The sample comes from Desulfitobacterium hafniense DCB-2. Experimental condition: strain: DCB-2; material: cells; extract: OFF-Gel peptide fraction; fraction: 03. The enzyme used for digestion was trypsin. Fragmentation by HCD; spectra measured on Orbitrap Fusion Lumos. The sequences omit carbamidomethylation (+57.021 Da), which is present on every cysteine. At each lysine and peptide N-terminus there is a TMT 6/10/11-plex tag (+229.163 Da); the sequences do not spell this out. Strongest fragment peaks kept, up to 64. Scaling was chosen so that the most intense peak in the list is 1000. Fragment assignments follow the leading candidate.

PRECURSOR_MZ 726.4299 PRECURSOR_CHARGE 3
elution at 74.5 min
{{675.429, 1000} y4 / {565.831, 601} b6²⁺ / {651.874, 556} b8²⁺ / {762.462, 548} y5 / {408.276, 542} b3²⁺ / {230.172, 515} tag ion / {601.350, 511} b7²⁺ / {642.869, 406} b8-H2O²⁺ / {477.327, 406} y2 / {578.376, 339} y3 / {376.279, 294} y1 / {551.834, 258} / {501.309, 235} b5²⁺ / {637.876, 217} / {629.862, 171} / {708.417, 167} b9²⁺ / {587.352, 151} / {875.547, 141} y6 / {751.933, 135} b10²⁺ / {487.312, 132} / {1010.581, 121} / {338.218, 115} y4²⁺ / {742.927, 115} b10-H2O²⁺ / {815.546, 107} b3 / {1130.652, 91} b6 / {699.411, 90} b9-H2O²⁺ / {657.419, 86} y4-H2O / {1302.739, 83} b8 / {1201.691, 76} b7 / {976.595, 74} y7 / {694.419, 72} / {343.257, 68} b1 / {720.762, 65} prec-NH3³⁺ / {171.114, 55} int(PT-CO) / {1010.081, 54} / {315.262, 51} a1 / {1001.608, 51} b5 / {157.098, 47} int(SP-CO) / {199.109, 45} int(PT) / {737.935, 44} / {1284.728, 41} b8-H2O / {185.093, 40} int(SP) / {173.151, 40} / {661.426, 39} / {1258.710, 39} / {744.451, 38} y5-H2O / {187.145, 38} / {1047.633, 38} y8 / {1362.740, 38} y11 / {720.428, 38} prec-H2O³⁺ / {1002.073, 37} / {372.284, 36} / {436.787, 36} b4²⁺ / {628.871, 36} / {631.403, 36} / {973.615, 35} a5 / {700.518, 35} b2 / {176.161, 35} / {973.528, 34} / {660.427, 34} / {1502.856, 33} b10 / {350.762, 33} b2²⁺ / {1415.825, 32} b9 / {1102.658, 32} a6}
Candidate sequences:
* LKDGEEATLSPTTK 99%
Formula: C87[13C]12H168N19[15N]3O31 | Error: +5.5 ppm | Explained intensity: 83% | From protein: Carboxyl-terminal protease (Dhaf_4739, B8FYY2) | Species: Desulfitobacterium hafniense